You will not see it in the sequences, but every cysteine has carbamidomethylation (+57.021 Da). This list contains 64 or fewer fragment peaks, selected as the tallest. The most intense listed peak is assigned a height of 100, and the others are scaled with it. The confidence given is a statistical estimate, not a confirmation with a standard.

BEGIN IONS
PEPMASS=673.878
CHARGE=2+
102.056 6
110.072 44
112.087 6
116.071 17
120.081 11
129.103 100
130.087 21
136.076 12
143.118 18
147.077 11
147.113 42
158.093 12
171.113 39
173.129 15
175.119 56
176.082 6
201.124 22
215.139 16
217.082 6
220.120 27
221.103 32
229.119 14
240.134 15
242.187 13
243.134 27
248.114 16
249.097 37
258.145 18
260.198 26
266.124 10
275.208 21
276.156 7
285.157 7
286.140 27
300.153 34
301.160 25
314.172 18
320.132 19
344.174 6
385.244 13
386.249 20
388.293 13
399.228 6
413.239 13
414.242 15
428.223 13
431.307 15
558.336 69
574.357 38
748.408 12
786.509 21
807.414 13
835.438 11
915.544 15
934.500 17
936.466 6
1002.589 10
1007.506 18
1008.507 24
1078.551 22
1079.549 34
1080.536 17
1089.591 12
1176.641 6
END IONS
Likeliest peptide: LGSSSELVGEIKK
Posterior probability: 99%
Not ruled out: none close
Modifications: none | Chemical formula: C58H103N15O21 | Monoisotopic mass: 1345.7453 Da | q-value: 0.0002 | Protein: Large ribosomal subunit protein mL67 (mhr1, Q7RYM5) | Precursor neutral mass: 1345.741 Da | Residues the ladder does not order: L1-G2, L7-V8, G9-E10
Fragment matches: Imm-E (102.06), y1-H2O (129.10), y1-NH3 (130.09), a2 (143.12), y1 (147.11), b2 (171.11), b3-H2O (240.13), b3 (258.15), y2 (275.21), internal-VGE (286.14), internal-GEI (300.15), y7-NH3++ (385.24), y3 (388.29), y5 (574.36), y7 (786.51), y8 (915.54), y9 (1002.59), y11 (1176.64)

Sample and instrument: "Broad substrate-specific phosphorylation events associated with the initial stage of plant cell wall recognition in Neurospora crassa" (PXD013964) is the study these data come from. Species: Neurospora crassa. Sample conditions: strain: FGSC 2489; genotype: wild type; medium: Vogel's salts, pre-grown on 2% sucrose; treatment: D-galacturonic acid + L-rhamnose; dose: 1 mM each; time: 2 minute. Peptides were produced with trypsin as the protease. For these measurements the instrument was Q Exactive.